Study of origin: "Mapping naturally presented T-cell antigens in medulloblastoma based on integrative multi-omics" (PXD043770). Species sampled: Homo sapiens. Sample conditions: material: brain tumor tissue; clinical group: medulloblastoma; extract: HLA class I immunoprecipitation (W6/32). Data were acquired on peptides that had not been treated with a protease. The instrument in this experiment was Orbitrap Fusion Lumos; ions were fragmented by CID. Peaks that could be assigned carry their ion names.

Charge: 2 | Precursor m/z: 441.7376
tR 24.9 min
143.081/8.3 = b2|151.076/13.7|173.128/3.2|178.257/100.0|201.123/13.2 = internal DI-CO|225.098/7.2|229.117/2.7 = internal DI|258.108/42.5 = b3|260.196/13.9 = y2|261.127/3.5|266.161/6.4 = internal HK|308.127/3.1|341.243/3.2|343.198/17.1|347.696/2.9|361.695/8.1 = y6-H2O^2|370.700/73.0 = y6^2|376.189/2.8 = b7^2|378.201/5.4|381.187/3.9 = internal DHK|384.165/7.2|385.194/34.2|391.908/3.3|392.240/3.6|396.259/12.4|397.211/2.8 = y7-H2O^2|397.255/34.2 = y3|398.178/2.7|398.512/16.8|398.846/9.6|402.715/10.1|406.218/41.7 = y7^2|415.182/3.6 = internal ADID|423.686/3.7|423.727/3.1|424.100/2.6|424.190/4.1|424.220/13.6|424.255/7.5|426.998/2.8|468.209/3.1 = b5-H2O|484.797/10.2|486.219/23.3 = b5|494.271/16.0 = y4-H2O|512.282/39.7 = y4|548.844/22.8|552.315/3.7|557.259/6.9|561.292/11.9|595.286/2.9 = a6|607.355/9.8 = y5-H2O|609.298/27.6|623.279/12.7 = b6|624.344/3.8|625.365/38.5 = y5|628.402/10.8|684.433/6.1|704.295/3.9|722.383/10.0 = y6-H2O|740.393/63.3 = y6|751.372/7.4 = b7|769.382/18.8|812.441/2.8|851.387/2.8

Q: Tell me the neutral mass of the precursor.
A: Taking the proton mass 1.00728 off the m/z and then multiplying by 2 gives 881.461 Da.

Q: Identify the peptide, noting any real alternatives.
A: {"AADIDHKL": 0.99}

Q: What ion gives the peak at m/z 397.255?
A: The signal at m/z 397.255 is annotated y3: the last 3 residues (HKL), charge 1+.

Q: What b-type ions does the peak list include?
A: b2, b3, b5, b6 and b7.

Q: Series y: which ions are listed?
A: y2, y3, y4, y5, y6 and y7.

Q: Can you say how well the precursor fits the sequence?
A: Theoretical m/z = 441.7376, thus error = 0.0 ppm.